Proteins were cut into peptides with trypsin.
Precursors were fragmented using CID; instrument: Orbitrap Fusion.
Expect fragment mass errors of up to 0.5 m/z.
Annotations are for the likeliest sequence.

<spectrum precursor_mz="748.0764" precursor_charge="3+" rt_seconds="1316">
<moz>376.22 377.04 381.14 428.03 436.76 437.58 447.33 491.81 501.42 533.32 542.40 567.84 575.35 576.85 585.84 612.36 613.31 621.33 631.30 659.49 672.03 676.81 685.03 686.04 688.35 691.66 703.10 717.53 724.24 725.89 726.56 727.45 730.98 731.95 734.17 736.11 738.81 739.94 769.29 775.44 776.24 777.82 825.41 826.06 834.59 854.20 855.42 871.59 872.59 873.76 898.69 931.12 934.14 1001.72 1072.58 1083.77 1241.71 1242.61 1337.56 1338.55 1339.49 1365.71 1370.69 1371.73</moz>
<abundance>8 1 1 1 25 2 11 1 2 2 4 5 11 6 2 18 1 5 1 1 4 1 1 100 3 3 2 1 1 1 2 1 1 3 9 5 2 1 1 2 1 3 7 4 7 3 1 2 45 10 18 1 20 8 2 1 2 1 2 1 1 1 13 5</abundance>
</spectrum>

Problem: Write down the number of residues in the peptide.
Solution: The peptide has 16 residues.

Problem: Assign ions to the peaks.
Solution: y1 +K(+229.16) at 376.22, y2 +A at 447.33, y3 +Q at 575.35, y4 +L at 688.35, y6 +PS at 872.59, y6²⁺ at 436.76, y7 +E at 1001.72, y7²⁺ at 501.42, y8 +A at 1072.58, b7²⁺ at 542.40, b8²⁺ +S at 585.84, b9²⁺ +A at 621.33, b10 +E at 1370.69, b10²⁺ at 686.04, b11²⁺ +P at 734.17, b12²⁺ +S at 777.82, b13²⁺ +L at 834.59, b14²⁺ +Q at 898.69, b15²⁺ +A at 934.14, b8-H2O²⁺ at 576.85, b9-H2O²⁺ at 612.36, y1+i at 377.04, y6+i at 873.76

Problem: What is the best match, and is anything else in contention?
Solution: (+229.16)-MHILEETSAEPSLQAK(+229.16)
Assignment confidence: 0.99

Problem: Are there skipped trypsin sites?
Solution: It has none.

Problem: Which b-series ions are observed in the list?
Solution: b7, b8, b9, b10, b11, b12, b13, b14 and b15.